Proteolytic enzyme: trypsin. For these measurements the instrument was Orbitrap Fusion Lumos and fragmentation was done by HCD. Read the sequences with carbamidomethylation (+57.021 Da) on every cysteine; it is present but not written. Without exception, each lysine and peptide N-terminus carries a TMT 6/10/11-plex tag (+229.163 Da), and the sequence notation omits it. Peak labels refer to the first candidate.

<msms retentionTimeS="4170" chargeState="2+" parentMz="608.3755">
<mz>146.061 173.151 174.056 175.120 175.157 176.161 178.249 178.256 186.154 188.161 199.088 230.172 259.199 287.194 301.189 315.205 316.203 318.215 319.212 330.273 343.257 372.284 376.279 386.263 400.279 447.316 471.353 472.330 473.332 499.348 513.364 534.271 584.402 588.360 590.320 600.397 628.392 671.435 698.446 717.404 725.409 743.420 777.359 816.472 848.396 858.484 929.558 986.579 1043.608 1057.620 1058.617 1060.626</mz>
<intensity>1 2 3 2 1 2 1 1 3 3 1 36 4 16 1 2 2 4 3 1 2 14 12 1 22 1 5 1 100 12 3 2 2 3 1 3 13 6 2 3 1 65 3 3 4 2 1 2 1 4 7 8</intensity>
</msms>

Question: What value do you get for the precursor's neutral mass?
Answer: Take the m/z, subtract 1.00728, multiply what remains by 2, and you get 1214.736 Da.

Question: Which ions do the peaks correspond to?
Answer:
230.17 → cleaved tag
259.20 → a1
287.19 → b1
372.28 → a2
376.28 → y1
400.28 → b2
471.35 → a3
473.33 → y2
499.35 → b3
588.36 → y3
600.40 → a4
628.39 → b4
717.40 → y4
725.41 → b5-H2O
743.42 → b5
816.47 → y5
929.56 → y6

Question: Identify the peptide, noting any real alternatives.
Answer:
- GLVEDPK, probability 0.99

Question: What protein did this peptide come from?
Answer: S-adenosylmethionine decarboxylase proenzyme (speH, B8G2N3), residues 114 to 120.

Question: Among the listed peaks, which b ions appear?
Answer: b1, b2, b3, b4 and b5.

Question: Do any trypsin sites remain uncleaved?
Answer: No site was missed.

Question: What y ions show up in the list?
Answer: y1, y2, y3, y4, y5 and y6.